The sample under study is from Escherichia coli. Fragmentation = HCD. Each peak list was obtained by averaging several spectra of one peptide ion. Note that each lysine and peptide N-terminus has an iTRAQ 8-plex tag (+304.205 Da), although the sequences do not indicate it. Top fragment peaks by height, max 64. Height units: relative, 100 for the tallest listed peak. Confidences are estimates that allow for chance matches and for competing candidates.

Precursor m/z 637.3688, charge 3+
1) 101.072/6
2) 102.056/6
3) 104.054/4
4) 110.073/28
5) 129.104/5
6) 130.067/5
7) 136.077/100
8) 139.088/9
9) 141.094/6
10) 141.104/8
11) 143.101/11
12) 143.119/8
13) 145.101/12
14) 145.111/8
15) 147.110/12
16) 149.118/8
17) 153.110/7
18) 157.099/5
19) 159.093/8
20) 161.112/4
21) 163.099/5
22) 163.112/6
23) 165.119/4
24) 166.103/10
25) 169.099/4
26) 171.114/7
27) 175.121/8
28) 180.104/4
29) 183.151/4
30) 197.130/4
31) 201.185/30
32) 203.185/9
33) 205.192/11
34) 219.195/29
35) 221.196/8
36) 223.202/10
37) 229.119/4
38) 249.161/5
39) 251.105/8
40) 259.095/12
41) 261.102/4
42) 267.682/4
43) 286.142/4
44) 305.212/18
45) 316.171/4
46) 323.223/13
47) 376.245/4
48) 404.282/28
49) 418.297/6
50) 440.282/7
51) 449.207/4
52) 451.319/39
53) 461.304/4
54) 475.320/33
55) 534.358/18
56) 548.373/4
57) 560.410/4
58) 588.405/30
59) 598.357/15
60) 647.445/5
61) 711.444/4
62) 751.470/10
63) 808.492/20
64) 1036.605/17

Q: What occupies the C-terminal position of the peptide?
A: It is lysine (K).

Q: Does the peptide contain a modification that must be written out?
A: Yes, this peptide carries oxidation on M10.

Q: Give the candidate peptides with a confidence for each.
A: VALYGIDYLM[Oxidation]K
Est. probability: 99%

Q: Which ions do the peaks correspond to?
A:
104.054 → immonium M
136.077 → immonium Y
143.119 → internal-GI-CO
171.114 → internal-GI
229.119 → internal-ID
286.142 → internal-GID
305.212 → cleaved tag
404.282 → b1
449.207 → internal-YGID
451.319 → y1
475.320 → b2
534.358 → y2-CH4SO
560.410 → a3
588.405 → b3
598.357 → y2
647.445 → y3-CH4SO
711.444 → y3
751.470 → b4
808.492 → b5
1036.605 → b7

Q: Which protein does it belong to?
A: Formate acetyltransferase 1 (pflB, P09373), residues 185 to 195.